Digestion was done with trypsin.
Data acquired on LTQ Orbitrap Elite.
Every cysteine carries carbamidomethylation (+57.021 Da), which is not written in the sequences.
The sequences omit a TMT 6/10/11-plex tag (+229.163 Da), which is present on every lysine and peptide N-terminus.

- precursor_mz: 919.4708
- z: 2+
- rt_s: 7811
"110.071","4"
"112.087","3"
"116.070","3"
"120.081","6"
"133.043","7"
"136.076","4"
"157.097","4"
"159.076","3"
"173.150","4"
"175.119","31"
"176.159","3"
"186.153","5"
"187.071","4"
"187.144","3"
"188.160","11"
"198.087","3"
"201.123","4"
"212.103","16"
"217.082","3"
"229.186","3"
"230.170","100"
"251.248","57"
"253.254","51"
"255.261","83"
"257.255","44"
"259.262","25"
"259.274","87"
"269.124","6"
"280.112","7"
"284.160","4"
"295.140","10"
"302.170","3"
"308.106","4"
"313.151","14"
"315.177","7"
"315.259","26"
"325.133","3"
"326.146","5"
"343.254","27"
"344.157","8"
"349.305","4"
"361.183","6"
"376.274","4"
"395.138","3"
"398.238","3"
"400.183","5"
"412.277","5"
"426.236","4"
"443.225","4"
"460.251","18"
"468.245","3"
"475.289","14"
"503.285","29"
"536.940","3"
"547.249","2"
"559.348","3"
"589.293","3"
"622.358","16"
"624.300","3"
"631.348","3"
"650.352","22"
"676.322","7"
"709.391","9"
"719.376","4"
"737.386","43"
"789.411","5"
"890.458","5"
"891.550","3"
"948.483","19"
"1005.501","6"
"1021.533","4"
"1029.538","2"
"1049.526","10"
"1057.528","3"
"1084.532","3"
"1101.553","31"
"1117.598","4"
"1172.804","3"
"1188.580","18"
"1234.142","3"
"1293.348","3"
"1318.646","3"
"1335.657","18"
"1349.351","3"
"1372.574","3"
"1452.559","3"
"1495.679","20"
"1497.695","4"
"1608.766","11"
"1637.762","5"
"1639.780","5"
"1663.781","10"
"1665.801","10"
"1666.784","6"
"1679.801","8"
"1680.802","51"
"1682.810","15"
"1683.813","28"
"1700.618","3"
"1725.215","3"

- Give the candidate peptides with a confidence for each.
  LCFSPNTISEVGER - 99%

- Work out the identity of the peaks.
  y1 at 175.12, y3 at 361.18, y4 at 460.25, y5 at 589.29, y6 at 676.32, y7 at 789.41, y8 at 890.46, y10 at 1101.55, y11 at 1188.58, y12 at 1335.66, y13 at 1495.68, b1 at 343.25, b2 at 503.29, b3 at 650.35, b4 at 737.39, b6 at 948.48, b7 at 1049.53, y3-NH3 at 344.16, y4-NH3 at 443.23, y10-NH3 at 1084.53, b4-H2O at 719.38, a1 at 315.26, a2 at 475.29, a3 at 622.36, a4 at 709.39, a7 at 1021.53, int(TIS-H2O) at 284.16, int(PNT-H2O) at 295.14, int(TIS) at 302.17, int(PNT) at 313.15, int(CFS) at 395.14, int(SPNT) at 400.18, int(PNTI) at 426.24, imm. R-NH3 at 112.09, imm. F at 120.08, imm. C(cam) at 133.04, tag ion at 230.17